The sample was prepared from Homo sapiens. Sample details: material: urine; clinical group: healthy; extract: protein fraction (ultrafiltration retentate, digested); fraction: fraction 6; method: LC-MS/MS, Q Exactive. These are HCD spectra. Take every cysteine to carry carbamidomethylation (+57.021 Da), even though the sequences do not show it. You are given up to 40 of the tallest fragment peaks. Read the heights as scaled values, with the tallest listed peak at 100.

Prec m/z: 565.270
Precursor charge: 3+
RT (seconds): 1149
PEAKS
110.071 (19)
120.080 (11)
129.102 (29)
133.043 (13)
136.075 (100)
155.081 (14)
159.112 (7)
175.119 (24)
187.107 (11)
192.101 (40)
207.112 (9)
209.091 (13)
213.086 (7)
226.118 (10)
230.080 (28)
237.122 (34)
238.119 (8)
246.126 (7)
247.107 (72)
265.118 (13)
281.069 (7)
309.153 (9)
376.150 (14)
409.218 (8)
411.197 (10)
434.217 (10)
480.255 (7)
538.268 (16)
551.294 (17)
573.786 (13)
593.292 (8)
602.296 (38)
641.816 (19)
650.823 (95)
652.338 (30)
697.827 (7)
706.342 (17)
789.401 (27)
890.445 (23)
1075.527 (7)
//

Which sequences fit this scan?
YTEPGAGQTHTAASFR
Posterior probability: 99%

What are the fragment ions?
immonium H	110.071
immonium F	120.080
immonium Y	136.075
PG internal	155.081
y1	175.119
PGA internal	226.118
a2	237.122
b2-H2O	247.107
b2	265.118
b3-H2O	376.150
y3	409.218
THTA internal	411.197
y13 3+	434.217
y4	480.255
y10 2+	538.268
y5	551.294
y11 2+	573.786
y12-H2O 2+	593.292
y12 2+	602.296
y13-H2O 2+	641.816
y13 2+	650.823
y6	652.338
y14-H2O 2+	706.342
y7	789.401
y8	890.445
y10	1075.527